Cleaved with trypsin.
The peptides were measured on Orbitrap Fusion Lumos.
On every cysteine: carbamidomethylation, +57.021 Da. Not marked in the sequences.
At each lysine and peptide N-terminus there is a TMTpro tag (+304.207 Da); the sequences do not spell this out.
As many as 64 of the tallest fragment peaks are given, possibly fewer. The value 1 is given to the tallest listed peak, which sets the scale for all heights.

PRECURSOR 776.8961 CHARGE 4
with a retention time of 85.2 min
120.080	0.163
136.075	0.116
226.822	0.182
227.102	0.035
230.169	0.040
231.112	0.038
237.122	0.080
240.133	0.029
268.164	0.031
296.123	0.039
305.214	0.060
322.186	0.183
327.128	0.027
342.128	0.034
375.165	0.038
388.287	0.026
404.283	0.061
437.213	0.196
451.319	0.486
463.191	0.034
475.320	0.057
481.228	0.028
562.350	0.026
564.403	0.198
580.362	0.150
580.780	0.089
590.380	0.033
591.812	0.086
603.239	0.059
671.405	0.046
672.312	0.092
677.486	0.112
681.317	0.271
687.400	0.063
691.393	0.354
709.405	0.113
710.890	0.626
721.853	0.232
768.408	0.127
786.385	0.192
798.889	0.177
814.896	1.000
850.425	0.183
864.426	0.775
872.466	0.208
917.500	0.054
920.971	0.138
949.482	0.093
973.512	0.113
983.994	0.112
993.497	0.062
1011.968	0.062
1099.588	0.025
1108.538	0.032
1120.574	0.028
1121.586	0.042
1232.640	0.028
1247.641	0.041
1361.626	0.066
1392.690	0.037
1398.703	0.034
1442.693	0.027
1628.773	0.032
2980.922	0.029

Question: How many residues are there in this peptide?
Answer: It contains 21 residues.

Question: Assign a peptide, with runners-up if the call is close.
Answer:
- YRYEEDNSPLGVIGSFTYT[Formyl]EK, 0.90

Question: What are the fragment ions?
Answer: 451.319 y(1), 580.362 y(2), 709.405 y(3), 872.466 y(4), 973.512 y(5), 1120.574 y(6), 580.780 b(6)^2+, 1361.626 b(8), 681.317 b(8)^2+, 786.385 b(10)^2+, 1628.773 b(11), 814.896 b(11)^2+, 864.426 b(12)^2+, 920.971 b(13)^2+, 949.482 b(14)^2+, 562.350 y(2)-H2O, 691.393 y(3)-H2O, 672.312 b(8)-H2O^2+, 983.994 b(15)-H2O^2+, 1108.538 b(17)-NH3^2+, 268.164 int PLG, 120.080 Imm-F, 136.075 Imm-Y, 305.214 intact tag

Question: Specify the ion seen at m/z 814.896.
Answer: m/z 814.896 is due to b(11)^2+, that is, the first 11 residues (YRYEEDNSPLG), charge 2+.